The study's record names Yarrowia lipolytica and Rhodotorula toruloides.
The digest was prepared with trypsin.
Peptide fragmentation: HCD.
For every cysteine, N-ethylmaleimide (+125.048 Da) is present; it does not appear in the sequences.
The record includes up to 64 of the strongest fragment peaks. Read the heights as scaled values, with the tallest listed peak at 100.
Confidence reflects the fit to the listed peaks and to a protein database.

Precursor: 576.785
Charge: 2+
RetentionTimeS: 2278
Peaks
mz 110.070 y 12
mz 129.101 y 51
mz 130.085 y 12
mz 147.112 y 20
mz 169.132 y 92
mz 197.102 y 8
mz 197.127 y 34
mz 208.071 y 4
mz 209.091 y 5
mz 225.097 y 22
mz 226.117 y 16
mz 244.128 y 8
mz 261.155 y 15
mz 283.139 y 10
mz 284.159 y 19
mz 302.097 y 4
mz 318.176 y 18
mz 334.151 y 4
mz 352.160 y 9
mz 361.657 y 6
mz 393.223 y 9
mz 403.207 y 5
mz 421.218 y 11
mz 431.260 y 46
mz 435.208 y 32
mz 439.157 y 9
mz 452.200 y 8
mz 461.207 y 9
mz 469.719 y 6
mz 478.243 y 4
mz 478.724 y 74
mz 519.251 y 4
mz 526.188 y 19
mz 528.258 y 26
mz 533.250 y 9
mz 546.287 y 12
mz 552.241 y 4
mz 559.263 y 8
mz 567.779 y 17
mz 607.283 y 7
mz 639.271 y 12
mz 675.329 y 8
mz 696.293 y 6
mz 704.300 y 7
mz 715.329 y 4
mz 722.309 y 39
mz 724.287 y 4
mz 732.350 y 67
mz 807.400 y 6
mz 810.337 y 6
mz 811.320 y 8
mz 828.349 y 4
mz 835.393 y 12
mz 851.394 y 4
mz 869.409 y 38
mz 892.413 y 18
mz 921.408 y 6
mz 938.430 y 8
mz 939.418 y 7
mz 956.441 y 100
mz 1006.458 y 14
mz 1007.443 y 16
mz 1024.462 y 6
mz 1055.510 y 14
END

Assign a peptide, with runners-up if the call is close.
PVSHGEDLGNK
Confidence in the match: 0.99

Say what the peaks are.
110.070 immonium H, 129.101 y1-H2O, 130.085 y1-NH3, 147.112 y1, 169.132 a2, 197.102 int(SH-CO), 197.127 b2, 225.097 int(SH), 244.128 y2-NH3, 261.155 y2, 284.159 b3, 302.097 int(GED), 318.176 y3, 361.657 b7^2+, 393.223 a4, 403.207 b4-H2O, 421.218 b4, 431.260 y4, 435.208 y8^2+, 439.157 int(HGED), 469.719 y9-H2O^2+, 478.243 b5, 478.724 y9^2+, 519.251 y10-H2O^2+, 528.258 y10^2+, 546.287 y5, 567.779 prec-H2O^2+, 607.283 b6, 675.329 y6, 704.300 b7-H2O, 715.329 y7-NH3, 722.309 b7, 732.350 y7, 807.400 a8, 835.393 b8, 851.394 y8-H2O, 869.409 y8, 892.413 b9, 938.430 y9-H2O, 939.418 y9-NH3, 956.441 y9, 1006.458 b10, 1055.510 y10

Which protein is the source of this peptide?
Ribosomal protein (AAT19DRAFT_16003, A0A061AI54, Rhodotorula toruloides), residues 139 to 149; number of other genes with the same peptide: 2.

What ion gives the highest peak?
Peak at m/z 956.441, assigned y9: the last 9 residues (SHGEDLGNK), charge 1+.

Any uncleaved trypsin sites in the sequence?
The peptide contains none.

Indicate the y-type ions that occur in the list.
y1, y2, y3, y4, y5, y6, y7, y8, y9 and y10.